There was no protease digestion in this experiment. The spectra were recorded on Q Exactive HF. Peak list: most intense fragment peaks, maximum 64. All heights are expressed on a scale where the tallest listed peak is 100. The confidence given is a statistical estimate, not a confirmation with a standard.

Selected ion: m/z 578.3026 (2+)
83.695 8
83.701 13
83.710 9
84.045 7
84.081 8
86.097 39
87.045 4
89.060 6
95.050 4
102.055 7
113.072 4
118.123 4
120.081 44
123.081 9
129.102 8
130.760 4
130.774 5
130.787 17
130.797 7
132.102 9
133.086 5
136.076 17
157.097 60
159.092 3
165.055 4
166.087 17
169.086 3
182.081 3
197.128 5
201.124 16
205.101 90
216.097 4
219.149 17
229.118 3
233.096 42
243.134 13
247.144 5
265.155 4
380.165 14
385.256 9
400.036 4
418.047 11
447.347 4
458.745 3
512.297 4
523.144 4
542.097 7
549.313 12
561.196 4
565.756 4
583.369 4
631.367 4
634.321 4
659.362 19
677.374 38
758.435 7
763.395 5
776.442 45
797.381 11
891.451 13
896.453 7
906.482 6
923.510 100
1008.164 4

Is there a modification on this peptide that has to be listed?
No, nothing to report.

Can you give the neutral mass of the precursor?
First m/z − 1.00728, then × 2: 1154.591 Da.

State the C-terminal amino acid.
Phenylalanine (F)

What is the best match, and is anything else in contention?
  TMFVQRQVF, probability 99%

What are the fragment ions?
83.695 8 ?
83.701 13 ?
83.710 9 ?
84.045 7 Imm-Q-NH3
84.081 8 ?
86.097 39 ?
87.045 4 ?
89.060 6 ?
95.050 4 ?
102.055 7 ?
113.072 4 ?
118.123 4 ?
120.081 44 Imm-F
123.081 9 ?
129.102 8 ?
130.760 4 ?
130.774 5 ?
130.787 17 ?
130.797 7 ?
132.102 9 ?
133.086 5 ?
136.076 17 ?
157.097 60 ?
159.092 3 ?
165.055 4 ?
166.087 17 y1
169.086 3 ?
182.081 3 ?
197.128 5 ?
201.124 16 ?
205.101 90 a2
216.097 4 ?
219.149 17 ?
229.118 3 ?
233.096 42 b2
243.134 13 ?
247.144 5 y2-H2O
265.155 4 y2
380.165 14 b3
385.256 9 ?
400.036 4 ?
418.047 11 ?
447.347 4 ?
458.745 3 ?
512.297 4 internal-VQRQ
523.144 4 ?
542.097 7 ?
549.313 12 y4
561.196 4 ?
565.756 4 ?
583.369 4 ?
631.367 4 ?
634.321 4 ?
659.362 19 ?
677.374 38 y5
758.435 7 ?
763.395 5 b6
776.442 45 y6
797.381 11 ?
891.451 13 b7
896.453 7 ?
906.482 6 y7-NH3
923.510 100 y7
1008.164 4 ?

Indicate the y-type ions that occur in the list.
y1, y2, y4, y5, y6 and y7.

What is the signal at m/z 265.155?
m/z 265.155 is assigned as y2, that is, the last 2 residues (VF), charge 1+.

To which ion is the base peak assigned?
mz=923.510; ion=y7; description=the last 7 residues (FVQRQVF), charge 1+